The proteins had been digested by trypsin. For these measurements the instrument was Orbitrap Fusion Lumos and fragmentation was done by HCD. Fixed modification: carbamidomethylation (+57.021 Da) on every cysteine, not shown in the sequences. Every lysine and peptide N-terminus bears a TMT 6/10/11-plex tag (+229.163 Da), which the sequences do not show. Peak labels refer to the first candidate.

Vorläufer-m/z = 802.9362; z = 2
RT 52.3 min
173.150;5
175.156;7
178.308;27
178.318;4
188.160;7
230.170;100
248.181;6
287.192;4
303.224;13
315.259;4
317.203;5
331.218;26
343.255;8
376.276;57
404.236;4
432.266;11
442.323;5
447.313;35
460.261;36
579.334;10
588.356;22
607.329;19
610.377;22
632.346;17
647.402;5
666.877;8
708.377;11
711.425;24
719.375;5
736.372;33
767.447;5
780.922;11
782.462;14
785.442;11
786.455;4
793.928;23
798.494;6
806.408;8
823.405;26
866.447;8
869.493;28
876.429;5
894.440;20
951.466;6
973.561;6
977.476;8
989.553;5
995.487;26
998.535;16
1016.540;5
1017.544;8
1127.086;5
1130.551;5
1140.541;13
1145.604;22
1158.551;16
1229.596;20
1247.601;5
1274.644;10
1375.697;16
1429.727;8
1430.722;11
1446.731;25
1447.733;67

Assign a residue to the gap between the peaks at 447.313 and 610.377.
The peaks are 163.064 apart, matching tyrosine (Y) with residue mass 163.063.

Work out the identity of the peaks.
376.28 -> y1+ | 447.31 -> y2+ | 610.38 -> y3+ | 711.43 -> y4+ | 782.46 -> y5+ | 869.49 -> y6+ | 998.54 -> y7+ | 1145.60 -> y8+ | 1274.64 -> y9+ | 331.22 -> b1+ | 460.26 -> b2+ | 607.33 -> b3+ | 736.37 -> b4+ | 823.41 -> b5+ | 894.44 -> b6+ | 995.49 -> b7+ | 1158.55 -> b8+ | 1229.60 -> b9+ | 876.43 -> b6-H2O+ | 977.48 -> b7-H2O+ | 1140.54 -> b8-H2O+ | 303.22 -> a1+ | 432.27 -> a2+ | 579.33 -> a3+ | 708.38 -> a4+ | 866.45 -> a6+ | 1130.55 -> a8+ | 793.93 -> p-H2O++ | 230.17 -> tag ion

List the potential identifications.
1) TEFESATYAK [99%]
Likely also present: SSLDSSPIPDK/2 at m/z 802.45, with 404.24 -> b2+ | 588.36 -> y3+ | 632.35 -> b4+ | 719.38 -> b5+ | 798.49 -> y5+ | 806.41 -> b6+